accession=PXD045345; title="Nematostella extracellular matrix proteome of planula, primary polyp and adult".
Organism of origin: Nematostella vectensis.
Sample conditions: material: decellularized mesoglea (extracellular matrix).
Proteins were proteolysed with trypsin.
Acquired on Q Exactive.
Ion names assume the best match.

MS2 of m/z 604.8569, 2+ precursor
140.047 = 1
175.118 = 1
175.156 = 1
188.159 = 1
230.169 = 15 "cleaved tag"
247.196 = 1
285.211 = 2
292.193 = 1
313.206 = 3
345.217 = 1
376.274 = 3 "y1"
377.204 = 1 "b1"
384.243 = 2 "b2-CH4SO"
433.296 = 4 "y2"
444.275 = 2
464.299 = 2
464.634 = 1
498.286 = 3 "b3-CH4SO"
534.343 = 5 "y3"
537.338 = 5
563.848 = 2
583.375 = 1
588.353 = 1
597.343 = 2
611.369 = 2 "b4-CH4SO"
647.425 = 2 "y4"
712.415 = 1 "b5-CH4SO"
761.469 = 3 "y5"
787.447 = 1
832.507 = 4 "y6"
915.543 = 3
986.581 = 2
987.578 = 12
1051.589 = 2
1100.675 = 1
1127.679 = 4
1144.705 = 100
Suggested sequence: [+229.1629]-M[+15.9949]ANLTGK[+229.1629] 90%
Mods: a TMT 6/10/11-plex tag on the N-terminus, oxidation on M1 and a TMT 6/10/11-plex tag on K7 | Calculated mass: 1207.7000 Da | Cleavages seen: 6 of 6 | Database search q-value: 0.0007 | Protein: Glycerol-3-phosphate dehydrogenase (NEMVEDRAFT_v1g246617, A7SPN7) | Location: 469-475 | Organism: Nematostella vectensis | Observed mass: 1207.699 Da | Stretches of unproven order: none